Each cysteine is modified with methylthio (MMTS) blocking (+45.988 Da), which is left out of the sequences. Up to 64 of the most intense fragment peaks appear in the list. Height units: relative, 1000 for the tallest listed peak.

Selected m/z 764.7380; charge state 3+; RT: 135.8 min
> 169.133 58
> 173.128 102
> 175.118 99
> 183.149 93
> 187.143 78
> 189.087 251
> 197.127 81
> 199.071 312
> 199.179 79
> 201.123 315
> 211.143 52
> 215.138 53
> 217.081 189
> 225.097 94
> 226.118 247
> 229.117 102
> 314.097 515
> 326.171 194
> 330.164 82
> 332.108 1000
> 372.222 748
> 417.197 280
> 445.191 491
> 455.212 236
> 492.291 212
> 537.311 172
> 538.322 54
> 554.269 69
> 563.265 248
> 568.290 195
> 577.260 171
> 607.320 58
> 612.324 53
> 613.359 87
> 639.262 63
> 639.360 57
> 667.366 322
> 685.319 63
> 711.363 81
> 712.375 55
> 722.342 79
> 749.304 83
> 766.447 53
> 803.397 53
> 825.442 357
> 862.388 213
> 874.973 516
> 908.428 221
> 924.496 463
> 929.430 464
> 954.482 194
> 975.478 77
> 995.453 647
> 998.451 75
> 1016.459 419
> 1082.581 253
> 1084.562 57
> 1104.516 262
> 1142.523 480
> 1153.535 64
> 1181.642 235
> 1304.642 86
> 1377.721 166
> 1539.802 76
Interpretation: DTDIVPIDELVKEPDQLPQK, probability 0.99
Modifications: none
Calculated mass: 2291.1897 Da
Matched intensity: 61%
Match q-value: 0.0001
Protein: DNA polymerase epsilon subunit B (DPB2, P24482)
Residues: 576-595
Residues whose order the peaks leave open: D1-T2, P6-E9, P14-D15, Q16-L17, P18-K20
Fragment assignments: 169.133 internal-VP-28; 183.149 internal-PI-28; 189.087 a2; 197.127 internal-VP; 199.071 b2-18; 201.123 internal-DI-28; 211.143 internal-PI; 217.081 b2; 226.118 internal-PQ; 229.117 internal-DI; 314.097 b3-18; 326.171 internal-PID; 330.164 internal-TDI; 332.108 b3; 372.222 y3; 417.197 a4; 445.191 b4; 455.212 internal-PIDE; 568.290 internal-PIDEL; 613.359 y5; 639.360 y11-17^2+; 667.366 internal-PIDELV; 711.363 y6-17; 825.442 y7; 874.973 y15^2+; 924.496 y16^2+; 954.482 y8; 998.451 b9; 1082.581 y9; 1181.642 y10

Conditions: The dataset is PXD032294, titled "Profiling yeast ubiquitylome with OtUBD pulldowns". Source organism: Saccharomyces cerevisiae. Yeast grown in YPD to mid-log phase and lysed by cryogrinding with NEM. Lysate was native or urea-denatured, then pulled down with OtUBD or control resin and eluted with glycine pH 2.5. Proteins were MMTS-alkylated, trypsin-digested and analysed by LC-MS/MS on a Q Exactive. Conditions of this sample: material: whole cell lysate, affinity pulldown eluate; medium: YPD; time: mid-exponential phase. Proteins were digested with trypsin. Spectra from Q Exactive.